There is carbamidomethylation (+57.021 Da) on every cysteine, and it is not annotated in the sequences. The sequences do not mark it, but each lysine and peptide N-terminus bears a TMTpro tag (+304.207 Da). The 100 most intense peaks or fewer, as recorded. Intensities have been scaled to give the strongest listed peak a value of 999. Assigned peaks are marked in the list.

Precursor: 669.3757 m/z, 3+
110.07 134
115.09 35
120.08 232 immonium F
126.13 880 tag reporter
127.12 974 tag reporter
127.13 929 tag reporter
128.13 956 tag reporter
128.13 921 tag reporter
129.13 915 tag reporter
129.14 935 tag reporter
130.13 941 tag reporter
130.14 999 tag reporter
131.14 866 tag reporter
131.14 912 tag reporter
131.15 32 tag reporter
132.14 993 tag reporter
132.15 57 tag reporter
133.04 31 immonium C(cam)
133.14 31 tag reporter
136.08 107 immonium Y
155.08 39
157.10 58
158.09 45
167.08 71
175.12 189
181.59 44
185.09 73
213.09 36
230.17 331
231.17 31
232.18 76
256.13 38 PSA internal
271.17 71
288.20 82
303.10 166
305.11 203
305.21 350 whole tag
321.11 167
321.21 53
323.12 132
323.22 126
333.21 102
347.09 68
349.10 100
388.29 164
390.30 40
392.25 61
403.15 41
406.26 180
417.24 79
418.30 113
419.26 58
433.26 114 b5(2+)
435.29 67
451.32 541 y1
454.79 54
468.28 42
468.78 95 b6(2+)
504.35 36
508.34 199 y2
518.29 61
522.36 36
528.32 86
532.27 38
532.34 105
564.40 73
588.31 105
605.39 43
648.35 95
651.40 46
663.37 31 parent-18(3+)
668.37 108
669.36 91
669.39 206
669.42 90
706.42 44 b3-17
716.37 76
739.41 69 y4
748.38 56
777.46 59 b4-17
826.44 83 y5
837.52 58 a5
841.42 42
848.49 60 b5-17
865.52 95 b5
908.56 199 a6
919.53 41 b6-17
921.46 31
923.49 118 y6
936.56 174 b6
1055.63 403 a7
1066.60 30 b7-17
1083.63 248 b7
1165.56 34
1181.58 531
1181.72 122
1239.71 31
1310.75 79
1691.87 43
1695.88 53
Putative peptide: RYVAAAFPSACGK
Estimated probability: 99%
Runners-up: none
Chemical formula: C78[13C]14H146N20[15N]4O23S | Backbone bonds with an ion: 7 of 12 | Neutral mass: 2005.105 Da | Stretches of unproven order: R1-A5, A10-C11

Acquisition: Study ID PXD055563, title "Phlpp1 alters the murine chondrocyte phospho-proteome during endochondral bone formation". Species: Mus musculus. Sample details: material: chondrocytes; extract: total protein (unenriched); fraction: 05. The peptides result from digestion with trypsin. Instrument: Orbitrap Fusion Lumos.